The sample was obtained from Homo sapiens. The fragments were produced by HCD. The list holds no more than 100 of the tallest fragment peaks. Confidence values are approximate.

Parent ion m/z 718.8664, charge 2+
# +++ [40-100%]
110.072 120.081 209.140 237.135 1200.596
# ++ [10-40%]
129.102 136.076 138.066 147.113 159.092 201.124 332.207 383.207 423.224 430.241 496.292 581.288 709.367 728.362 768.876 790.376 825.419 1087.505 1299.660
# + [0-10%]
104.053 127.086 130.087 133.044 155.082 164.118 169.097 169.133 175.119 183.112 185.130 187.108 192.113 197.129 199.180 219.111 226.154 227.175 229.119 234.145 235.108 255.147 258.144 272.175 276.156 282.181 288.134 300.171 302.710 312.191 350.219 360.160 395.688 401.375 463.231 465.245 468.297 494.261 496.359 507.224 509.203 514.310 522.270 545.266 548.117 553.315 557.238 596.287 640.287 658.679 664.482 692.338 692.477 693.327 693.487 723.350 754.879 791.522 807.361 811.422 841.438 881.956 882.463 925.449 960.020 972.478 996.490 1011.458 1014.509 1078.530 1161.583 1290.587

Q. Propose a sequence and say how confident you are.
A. HVLDMLFSAFEK
Probability correct: 99%
Close rivals: none

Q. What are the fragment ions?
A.
209.140 a_2
237.135 b_2
110.072 imm(H)
1200.596 y_10
120.081 imm(F)
332.207 b_3-18
147.113 y_1
129.102 y_1-18
581.288 y_5
423.224 y_3
728.362 y_6
1299.660 y_11
201.124 internal LD-28
1087.505 y_9
709.367 b_6
229.119 internal LD
494.261 y_4
465.245 b_4
130.087 y_1-17
972.478 y_8
276.156 y_2
925.449 b_8-18
258.144 y_2-18
360.160 internal LDM
596.287 b_5
996.490 b_9-18
1161.583 b_10
463.231 b_8-18^2
1014.509 b_9
350.219 b_3
507.224 internal DMLF
104.053 imm(M)
841.438 y_7
235.108 internal FS
219.111 internal AF

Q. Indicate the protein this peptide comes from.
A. General transcription factor IIF subunit 2 (GTF2F2, P13984), residues 182 to 193.

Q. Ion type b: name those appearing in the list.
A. b2, b3, b4, b5, b6, b9 and b10.

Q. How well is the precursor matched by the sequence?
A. Using the theoretical m/z of 718.8658, one obtains an error of +0.9 ppm.